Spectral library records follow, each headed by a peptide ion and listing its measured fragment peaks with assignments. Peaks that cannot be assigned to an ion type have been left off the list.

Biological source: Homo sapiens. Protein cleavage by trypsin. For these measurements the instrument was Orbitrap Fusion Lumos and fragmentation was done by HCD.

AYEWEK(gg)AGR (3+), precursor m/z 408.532
```
136.0752(100) (imm. Y)
159.0916(24) (imm. W)
175.1184(20) (y1)
207.1124(56) (a2)
232.1399(27) (y2)
235.1062(14) (b2)
303.1767(32) (y3)
545.3140(22) (y4)
674.3606(28) (y5)
860.4412(18) (y6)
```
Match probability: 0.99